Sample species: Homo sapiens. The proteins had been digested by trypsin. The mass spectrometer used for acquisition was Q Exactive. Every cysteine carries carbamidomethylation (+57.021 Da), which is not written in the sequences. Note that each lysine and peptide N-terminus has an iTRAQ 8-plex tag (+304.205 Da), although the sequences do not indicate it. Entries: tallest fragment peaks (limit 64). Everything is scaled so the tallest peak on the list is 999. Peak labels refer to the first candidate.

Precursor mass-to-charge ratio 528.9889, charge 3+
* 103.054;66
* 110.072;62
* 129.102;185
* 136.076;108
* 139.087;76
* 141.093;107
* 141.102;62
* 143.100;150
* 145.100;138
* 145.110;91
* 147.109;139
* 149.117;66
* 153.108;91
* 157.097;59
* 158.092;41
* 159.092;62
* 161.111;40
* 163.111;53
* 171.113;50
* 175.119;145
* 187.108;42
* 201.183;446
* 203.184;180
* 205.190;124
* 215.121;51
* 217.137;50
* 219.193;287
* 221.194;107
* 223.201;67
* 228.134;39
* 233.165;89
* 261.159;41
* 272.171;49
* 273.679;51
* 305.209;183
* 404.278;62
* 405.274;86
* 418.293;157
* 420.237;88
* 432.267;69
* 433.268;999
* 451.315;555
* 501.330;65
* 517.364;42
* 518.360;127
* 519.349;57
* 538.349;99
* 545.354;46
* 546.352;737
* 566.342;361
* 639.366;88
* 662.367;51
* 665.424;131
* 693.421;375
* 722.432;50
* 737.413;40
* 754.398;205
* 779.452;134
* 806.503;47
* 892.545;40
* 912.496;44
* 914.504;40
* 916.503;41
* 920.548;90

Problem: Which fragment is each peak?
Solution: 451.32 -> y1; 566.34 -> y2; 722.43 -> y4; 779.45 -> y5; 433.27 -> b1; 546.35 -> b2; 693.42 -> b3; 806.50 -> b4; 920.55 -> b6; 405.27 -> a1; 518.36 -> a2; 665.42 -> a3; 892.55 -> a6; 129.10 -> internal GV-CO; 157.10 -> internal GV; 171.11 -> internal LG; 228.13 -> internal LGG; 233.17 -> internal IF-CO; 261.16 -> internal IF; 305.21 -> whole tag

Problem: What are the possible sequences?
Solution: {"QIFLGGVDK": 0.99}

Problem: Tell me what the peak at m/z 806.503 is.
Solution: Assignment for m/z 806.503: b4, i.e. the first 4 residues (QIFL), charge 1+.

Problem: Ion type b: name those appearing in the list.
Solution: b1, b2, b3, b4 and b6.

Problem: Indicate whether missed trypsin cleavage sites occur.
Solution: There are none.

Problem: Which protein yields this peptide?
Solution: ADP/ATP translocase 2 (SLC25A5, P05141), residues 97 to 105 (not unique: other genes encoding it, 1).